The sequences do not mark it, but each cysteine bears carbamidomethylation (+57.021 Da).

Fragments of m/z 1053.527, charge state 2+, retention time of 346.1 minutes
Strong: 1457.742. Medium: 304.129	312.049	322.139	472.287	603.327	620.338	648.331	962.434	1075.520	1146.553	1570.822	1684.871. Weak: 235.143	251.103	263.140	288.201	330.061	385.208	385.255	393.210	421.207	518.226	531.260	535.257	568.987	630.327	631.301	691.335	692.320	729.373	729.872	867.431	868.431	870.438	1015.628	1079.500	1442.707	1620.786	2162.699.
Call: ASYVNLPTIALCNTDSPLR selected as M+1, probability 0.90
Modified residues: only the fixed ones
Backbone bonds with an ion: 11 of 18
Residues the ladder does not order: A1-Y3, P7-T8, C12-D15, L18-R19
Marked peaks: 235.143 [internal-YV-CO], 251.103 [internal-SY], 263.140 [internal-YV], 288.201 [y2], 304.129 [b3-H2O], 322.139 [b3], 385.255 [y3], 393.210 [a4], 421.207 [b4], 472.287 [y4], 518.226 [b5-NH3], 620.338 [a6], 630.327 [y11(2+)], 648.331 [b6], 729.373 [y13(2+)], 729.872 [y13(2+) iso1], 962.434 [y8], 1075.520 [y9], 1146.553 [y10], 1457.742 [y13], 1570.822 [y14], 1684.871 [y15]

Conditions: The sample originates from Homo sapiens. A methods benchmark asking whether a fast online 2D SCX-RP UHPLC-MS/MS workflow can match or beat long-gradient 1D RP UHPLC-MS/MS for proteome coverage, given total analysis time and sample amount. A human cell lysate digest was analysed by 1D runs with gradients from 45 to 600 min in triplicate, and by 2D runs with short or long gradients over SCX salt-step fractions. Precursors were fragmented using HCD.